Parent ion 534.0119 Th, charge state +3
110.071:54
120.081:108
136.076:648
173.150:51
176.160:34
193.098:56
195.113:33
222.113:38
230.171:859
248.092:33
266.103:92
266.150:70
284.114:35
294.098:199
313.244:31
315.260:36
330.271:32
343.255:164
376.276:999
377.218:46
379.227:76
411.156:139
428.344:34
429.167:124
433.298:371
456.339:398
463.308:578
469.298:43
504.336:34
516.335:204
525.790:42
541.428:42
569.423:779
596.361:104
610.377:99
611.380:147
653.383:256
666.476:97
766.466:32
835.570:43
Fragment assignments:
376.276  y1
230.171  tag ion
569.423  b3
136.076  Imm-Y
456.339  b2
433.298  y2
653.383  y4
343.255  b1
596.361  y3
666.476  b4
266.150  PPA internal
541.428  a3
315.260  a1
428.344  a2
195.113  PP internal
766.466  y5
Likeliest peptide: [TMT6plex]-LIIPPALGYGK[TMT6plex] (confident, 99%)
Chemical formula: C72[13C]8H132N14[15N]2O17
Calculated monoisotopic mass: 1599.0165 Da
Share of listed intensity explained: 68%
Bonds covered: 9 of 10
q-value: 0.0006
Source protein: Peptidyl-prolyl cis-trans isomerase FKBP14 (FKBP14, Q9NWM8)
Position in protein: 103-113
Stretches of unproven order: P5-A6

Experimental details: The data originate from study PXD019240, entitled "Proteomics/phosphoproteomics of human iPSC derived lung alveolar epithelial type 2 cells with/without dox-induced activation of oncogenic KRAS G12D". Species: Homo sapiens. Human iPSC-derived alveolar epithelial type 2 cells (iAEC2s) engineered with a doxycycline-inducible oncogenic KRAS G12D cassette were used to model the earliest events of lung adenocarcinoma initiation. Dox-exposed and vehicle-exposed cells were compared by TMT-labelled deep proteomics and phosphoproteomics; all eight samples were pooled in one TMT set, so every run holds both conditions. Experimental condition: strain: iPSC line with NKX2-1 GFP and SFTPC tdTomato reporters; material: iPSC-derived alveolar epithelial type 2 cells; genotype: doxycycline-inducible KRAS G12D in AAVS1; extract: whole proteome; tmt mix: doxycycline vs vehicle. Enzyme used for proteolysis: trypsin. MS instrument: Q Exactive HF-X. Processing: isotope clusters collapsed and converted to charge 1; other peaks left as measured.